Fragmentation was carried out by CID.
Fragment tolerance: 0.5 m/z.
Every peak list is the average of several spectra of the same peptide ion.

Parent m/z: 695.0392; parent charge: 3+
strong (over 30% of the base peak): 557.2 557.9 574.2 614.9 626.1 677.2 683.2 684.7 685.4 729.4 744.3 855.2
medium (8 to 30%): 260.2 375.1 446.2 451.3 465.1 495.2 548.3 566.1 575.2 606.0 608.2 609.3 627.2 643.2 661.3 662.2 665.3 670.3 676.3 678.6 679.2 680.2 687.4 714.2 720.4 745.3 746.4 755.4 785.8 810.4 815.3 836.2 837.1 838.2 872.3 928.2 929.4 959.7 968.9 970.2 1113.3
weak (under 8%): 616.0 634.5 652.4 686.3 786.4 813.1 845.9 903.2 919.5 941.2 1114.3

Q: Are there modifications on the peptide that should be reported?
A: No, there is none to report.

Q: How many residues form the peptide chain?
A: The peptide is 22 residues long.

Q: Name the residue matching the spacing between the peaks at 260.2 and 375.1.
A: Subtraction gives 114.9, which matches the residue mass of aspartate (D) (115.0).

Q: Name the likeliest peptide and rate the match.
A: INALTIAGTDPSGGAGIQADLK
Match probability: 0.99

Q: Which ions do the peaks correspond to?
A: 260.2 -> y(2), 375.1 -> y(3), 446.2 -> y(4), 465.1 -> y(10)++, 557.2 -> y(12)++, 574.2 -> y(5), 575.2 -> y(5) iso1, 608.2 -> b(6)-H2O, 614.9 -> y(13)++, 626.1 -> b(6), 627.2 -> b(6) iso1, 634.5 -> b(14)++, 661.3 -> b(15)-H2O++, 665.3 -> y(14)++, 670.3 -> b(15)++, 679.2 -> b(7)-H2O, 687.4 -> y(6), 729.4 -> y(16)++, 744.3 -> y(7), 745.3 -> y(7) iso1, 746.4 -> b(17)-H2O++, 755.4 -> b(17)++, 785.8 -> y(17)++, 810.4 -> b(18)-H2O++, 815.3 -> y(8), 836.2 -> y(18)++, 845.9 -> b(19)-H2O++, 855.2 -> b(9) or b(19)++, 872.3 -> y(9), 903.2 -> b(20)-H2O++, 928.2 -> y(20)++, 929.4 -> y(10), 968.9 -> b(21)++, 970.2 -> b(10), 1113.3 -> y(12), 1114.3 -> y(12) iso1